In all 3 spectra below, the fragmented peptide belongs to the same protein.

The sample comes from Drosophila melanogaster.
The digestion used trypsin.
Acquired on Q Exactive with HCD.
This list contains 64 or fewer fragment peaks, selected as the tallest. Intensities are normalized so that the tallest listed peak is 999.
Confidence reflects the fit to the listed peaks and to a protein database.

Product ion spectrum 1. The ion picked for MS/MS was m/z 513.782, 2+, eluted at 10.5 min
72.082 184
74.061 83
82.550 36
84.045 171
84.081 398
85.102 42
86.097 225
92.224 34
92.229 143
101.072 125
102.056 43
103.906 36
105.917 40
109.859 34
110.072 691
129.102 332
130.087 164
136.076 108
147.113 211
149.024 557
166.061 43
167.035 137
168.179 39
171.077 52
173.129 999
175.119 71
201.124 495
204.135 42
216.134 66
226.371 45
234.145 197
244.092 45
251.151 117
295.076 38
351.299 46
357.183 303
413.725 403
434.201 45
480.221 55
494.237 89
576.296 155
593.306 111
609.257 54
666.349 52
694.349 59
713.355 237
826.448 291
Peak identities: 147.113 = y1 | 234.145 = y2 | 576.296 = y5 | 713.355 = y6 | 357.183 = y6++ | 826.448 = y7 | 413.725 = y7++ | 201.124 = b2 | 694.349 = b6 | 129.102 = y1-H2O | 130.087 = y1-NH3 | 216.134 = y2-H2O | 74.061 = a1 | 173.129 = a2 | 244.092 = internal NE | 251.151 = internal LH | 480.221 = internal HNEV | 494.237 = internal LHNE | 72.082 = immonium V | 84.045 = immonium E-H2O | 84.081 = immonium K-NH3 | 86.097 = immonium L/I | 102.056 = immonium E | 110.072 = immonium H
ID: TVLHNEVSK
Confidence: secure
Other candidates: n/a

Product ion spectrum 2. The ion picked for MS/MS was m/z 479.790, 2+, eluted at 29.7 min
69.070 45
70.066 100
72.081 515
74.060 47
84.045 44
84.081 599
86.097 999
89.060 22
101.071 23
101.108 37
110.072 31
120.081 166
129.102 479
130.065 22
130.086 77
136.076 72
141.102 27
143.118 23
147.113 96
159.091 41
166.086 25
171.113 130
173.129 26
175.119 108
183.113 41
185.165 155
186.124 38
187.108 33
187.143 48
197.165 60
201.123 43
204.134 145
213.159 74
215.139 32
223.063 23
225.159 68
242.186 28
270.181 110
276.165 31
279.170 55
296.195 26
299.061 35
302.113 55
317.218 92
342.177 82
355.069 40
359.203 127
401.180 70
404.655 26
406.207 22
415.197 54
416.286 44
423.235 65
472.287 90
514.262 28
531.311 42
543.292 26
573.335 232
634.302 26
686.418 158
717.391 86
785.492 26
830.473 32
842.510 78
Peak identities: 147.113 = y1 | 204.134 = y2 | 317.218 = y3 | 416.286 = y4 | 531.311 = y5 | 717.391 = y6 | 359.203 = y6++ | 830.473 = y7 | 242.186 = b2 | 543.292 = b4 | 129.102 = y1-H2O | 130.086 = y1-NH3 | 186.124 = y2-H2O | 187.108 = y2-NH3 | 225.159 = b2-NH3 | 101.108 = a1 | 270.181 = internal VLG | 401.180 = internal WDV | 415.197 = internal LWD | 514.262 = internal LWDV | 72.081 = immonium V | 84.081 = immonium K-NH3 | 86.097 = immonium L/I | 159.091 = immonium W
ID: KLWDVLGK
Confidence: secure
Other candidates: n/a

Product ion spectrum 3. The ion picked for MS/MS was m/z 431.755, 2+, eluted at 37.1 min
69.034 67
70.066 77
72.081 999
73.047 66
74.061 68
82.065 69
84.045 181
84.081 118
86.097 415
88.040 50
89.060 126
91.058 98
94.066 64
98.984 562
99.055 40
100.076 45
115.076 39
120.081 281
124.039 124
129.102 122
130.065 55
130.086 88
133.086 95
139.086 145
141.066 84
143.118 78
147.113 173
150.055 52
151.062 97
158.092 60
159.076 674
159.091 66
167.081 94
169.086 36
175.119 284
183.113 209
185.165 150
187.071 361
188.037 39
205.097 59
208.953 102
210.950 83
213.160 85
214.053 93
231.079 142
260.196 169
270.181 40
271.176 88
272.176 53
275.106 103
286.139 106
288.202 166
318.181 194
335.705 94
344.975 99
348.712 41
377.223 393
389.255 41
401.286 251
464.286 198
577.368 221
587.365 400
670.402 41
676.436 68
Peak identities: 147.113 = y1 | 260.196 = y2 | 464.286 = y4 | 577.368 = y5 | 676.436 = y6 | 187.071 = b2 | 286.139 = b3 | 129.102 = y1-H2O | 130.086 = y1-NH3 | 389.255 = y3-H2O | 88.040 = a1 | 159.076 = a2 | 270.181 = internal VLG | 318.181 = internal LGF | 72.081 = immonium V | 84.081 = immonium K-NH3 | 86.097 = immonium L/I | 120.081 = immonium F
ID: DAVLGFLK
Confidence: secure
Other candidates: n/a

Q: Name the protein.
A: Sulfhydryl oxidase (Qsox1, Q7JQR3).

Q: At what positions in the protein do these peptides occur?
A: KLWDVLGK (277-284), TVLHNEVSK (333-341), DAVLGFLK (550-557).

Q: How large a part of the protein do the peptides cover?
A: Residue count: 25 covered of 637 total (4%).